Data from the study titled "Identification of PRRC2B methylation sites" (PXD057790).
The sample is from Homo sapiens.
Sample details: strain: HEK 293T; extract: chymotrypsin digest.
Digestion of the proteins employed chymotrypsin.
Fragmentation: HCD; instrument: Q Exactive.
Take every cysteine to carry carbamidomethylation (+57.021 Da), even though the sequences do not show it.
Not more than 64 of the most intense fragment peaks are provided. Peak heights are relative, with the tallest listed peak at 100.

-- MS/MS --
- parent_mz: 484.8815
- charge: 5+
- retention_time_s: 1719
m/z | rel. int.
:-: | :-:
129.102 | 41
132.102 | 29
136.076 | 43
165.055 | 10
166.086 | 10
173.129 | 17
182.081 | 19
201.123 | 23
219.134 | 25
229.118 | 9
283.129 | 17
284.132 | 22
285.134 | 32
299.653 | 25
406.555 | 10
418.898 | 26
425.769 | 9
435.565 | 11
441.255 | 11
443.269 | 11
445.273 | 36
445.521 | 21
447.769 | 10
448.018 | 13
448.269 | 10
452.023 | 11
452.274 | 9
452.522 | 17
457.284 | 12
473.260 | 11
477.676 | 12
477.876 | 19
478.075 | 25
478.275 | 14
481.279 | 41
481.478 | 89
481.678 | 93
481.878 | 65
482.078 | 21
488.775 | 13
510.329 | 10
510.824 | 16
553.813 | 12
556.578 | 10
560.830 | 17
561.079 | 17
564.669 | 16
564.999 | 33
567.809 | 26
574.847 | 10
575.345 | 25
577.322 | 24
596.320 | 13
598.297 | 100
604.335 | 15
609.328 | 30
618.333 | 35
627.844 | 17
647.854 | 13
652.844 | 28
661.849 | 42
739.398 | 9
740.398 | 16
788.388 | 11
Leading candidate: QNKKRVLLGETGKEKLPRYY (60%); or something unlisted (40%)
Measured neutral mass: 2419.371 Da
Peak labels: immonium Y at 136.076, y1 at 182.081, y4^2 at 299.653, y10^3 at 418.898, b7-NH3^2 at 425.769, precursor-H2O^5 at 481.279, precursor-NH3^5 at 481.478, precursor-NH3^5 iso1 at 481.678, precursor-NH3^5 iso2 at 481.878, precursor-NH3^5 iso3 at 482.078, b9-H2O^2 at 510.329, b9-NH3^2 at 510.824, b10-H2O^2 at 574.847, b10-NH3^2 at 575.345, y9^2 at 577.322, y4 at 598.297, y10^2 at 627.844